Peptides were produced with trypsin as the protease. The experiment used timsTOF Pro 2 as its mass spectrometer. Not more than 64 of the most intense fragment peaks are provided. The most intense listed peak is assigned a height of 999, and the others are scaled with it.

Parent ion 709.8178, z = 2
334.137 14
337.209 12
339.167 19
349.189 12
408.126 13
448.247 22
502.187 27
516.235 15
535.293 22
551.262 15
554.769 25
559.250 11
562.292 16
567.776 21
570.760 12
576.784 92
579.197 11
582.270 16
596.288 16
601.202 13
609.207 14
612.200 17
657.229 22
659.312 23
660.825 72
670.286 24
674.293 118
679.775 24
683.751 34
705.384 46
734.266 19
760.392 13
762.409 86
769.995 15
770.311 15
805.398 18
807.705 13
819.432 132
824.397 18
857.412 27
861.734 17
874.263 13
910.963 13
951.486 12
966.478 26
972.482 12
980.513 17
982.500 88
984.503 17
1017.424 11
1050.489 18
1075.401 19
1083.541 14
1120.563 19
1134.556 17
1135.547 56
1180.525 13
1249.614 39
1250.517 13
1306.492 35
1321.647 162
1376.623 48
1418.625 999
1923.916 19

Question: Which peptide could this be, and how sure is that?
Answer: APS(ph)TYGGGLSVSSR - 90%; APST(ph)YGGGLSVSSR - 10%
The peaks do not settle the modification site.

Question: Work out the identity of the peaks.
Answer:
339.167 b4-98
349.189 y3
448.247 y4
535.293 y5
559.250 b6-98
576.784 y12-98^2
657.229 b6
660.825 p-98^2
674.293 y13^2
705.384 y7
762.409 y8
819.432 y9
972.482 b11-98
982.500 y10
1083.541 y11
1249.614 y13-98
1250.517 y12
1418.625 p

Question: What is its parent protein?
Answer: Keratin, type I cytoskeletal 16 (KRT16, P08779), residues 42 to 55.

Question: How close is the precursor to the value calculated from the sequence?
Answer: With a calculated m/z of 709.8192, the error comes to -2.0 ppm.